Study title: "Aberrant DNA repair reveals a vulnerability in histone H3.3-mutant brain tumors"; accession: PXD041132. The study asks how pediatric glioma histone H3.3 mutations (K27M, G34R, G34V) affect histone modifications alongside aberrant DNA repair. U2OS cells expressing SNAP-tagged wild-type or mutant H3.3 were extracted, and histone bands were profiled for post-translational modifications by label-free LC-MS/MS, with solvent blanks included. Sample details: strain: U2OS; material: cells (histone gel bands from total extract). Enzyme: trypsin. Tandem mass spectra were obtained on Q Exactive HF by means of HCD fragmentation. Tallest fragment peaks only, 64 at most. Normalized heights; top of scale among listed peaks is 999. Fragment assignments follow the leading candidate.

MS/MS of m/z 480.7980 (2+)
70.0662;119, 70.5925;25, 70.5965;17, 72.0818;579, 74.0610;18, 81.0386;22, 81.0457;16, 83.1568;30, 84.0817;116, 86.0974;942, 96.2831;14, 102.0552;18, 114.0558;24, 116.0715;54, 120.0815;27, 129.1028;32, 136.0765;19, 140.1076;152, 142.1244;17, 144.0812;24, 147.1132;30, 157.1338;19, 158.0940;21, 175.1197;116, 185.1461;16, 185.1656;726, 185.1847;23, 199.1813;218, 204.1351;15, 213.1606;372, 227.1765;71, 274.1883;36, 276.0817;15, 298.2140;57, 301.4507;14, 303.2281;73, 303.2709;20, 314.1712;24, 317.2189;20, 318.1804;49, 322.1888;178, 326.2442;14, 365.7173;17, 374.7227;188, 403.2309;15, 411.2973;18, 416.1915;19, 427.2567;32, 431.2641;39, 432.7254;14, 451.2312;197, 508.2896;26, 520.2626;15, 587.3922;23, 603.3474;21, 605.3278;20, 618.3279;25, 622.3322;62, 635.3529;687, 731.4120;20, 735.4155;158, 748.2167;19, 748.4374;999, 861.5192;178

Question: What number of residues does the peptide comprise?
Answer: Residue count: 7.

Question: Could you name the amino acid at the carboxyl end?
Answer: The residue is arginine (R).

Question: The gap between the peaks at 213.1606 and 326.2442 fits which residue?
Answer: The gap equals 113.0836 and corresponds to leucine or isoleucine (L/I), which has a residue mass of 113.0841.

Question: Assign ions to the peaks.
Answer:
175.12 y1
322.19 y2
451.23 y3
635.35 y4
318.18 y4 2+
748.44 y5
374.72 y5 2+
861.52 y6
431.26 y6 2+
213.16 b2
326.24 b3
158.09 y1-NH3
618.33 y4-NH3
731.41 y5-NH3
365.72 y5-H2O 2+
185.17 a2
199.18 LI-CO internal
227.18 LI internal
298.21 IK(prop) internal
314.17 K(prop)E internal
411.30 LIK(prop) internal
427.26 IK(prop)E internal
72.08 Imm-V
86.10 Imm-L/I
102.06 Imm-E
120.08 Imm-F

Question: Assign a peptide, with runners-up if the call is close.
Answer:
1) VLIK(prop)EFR (90%)

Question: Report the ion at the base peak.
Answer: The signal at m/z 748.4374 is annotated y5: the last 5 residues (IKEFR), charge 1+.

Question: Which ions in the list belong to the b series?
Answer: b2 and b3.